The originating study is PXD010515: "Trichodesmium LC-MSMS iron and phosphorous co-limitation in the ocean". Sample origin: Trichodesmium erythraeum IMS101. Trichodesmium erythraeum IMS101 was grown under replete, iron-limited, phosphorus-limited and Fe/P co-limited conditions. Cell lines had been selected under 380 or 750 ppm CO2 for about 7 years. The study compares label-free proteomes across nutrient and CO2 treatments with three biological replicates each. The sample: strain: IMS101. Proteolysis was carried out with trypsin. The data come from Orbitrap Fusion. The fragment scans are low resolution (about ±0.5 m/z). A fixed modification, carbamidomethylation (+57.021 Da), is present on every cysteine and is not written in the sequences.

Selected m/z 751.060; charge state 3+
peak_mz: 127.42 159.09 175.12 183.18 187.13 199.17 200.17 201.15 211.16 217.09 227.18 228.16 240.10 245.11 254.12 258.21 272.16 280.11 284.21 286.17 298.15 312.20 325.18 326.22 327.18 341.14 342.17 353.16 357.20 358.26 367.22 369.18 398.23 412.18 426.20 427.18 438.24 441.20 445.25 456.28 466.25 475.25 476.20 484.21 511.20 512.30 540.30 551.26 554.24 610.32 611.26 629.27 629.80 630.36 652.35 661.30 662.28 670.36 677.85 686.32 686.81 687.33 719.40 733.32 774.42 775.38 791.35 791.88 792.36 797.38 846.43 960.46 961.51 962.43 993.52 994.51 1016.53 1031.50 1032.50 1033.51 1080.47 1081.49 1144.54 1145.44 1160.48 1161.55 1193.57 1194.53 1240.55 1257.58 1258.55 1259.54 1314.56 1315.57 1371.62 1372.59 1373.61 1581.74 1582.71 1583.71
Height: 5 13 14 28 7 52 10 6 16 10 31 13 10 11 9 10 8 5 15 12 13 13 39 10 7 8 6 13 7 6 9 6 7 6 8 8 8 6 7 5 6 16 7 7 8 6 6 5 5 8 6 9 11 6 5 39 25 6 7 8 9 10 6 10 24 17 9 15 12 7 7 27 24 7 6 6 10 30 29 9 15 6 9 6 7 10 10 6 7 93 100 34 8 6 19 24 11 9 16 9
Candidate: LLGTVGEPINPEAWIWYHR
Chance of being right: 0.99
Theoretical neutral mass: 2250.1586 Da
Matched intensity: 37%
Cleavages seen: 14 of 18
Protein: Acetyl-coenzyme A synthetase (acsA, Q112I3)
Location: 388-406
Ion assignments:
159.09 → Imm-W
175.12 → y1
199.17 → a2
227.18 → b2
284.21 → b3
312.20 → y2
357.20 → a4
367.22 → b4-H2O
456.28 → a5
466.25 → b5-H2O
475.25 → y3
484.21 → b5
629.80 → y9^2
652.35 → b7-H2O
661.30 → y4
670.36 → b7
686.81 → y10^2
774.42 → y5
791.88 → y12^2
960.46 → y6
994.51 → b10
1031.50 → y7
1160.48 → y8
1240.55 → y9-NH3
1257.58 → y9
1371.62 → y10
1581.74 → y12